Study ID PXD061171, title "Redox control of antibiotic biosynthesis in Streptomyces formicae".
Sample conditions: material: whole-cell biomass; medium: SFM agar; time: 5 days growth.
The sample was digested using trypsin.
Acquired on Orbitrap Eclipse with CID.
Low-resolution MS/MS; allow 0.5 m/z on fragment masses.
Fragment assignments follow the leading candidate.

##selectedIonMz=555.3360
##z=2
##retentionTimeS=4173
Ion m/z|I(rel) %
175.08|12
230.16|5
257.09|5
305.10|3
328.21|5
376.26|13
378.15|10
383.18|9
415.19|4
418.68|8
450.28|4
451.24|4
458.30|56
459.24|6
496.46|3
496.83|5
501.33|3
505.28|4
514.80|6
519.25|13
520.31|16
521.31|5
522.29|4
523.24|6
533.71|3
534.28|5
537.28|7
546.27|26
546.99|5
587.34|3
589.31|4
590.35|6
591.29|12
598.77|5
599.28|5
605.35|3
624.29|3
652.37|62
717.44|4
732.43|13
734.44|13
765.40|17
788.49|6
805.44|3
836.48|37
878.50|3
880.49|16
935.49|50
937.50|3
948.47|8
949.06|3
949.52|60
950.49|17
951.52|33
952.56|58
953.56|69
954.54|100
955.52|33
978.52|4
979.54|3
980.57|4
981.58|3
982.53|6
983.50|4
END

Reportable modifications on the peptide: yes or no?
Yes. To report: a TMTpro tag on the N-terminus.

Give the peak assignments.
175.08 → y1 +R
458.30 → y4 +IAV
587.34 → y5 +E
734.44 → y6 +F
376.26 → b1 +[TMTpro]-A
523.24 → b2 +F
652.37 → b3 +E
765.40 → b4 +I
836.48 → b5 +A
935.49 → b6 +V
257.09 → y2-NH3
328.21 → y3-NH3
717.44 → y6-NH3
505.28 → b2-H2O
624.29 → a3
546.27 → parent-H2O++
459.24 → y4 13C

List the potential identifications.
{"[TMTpro]-AFEIAVR": "99%"}

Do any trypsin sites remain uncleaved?
There are none.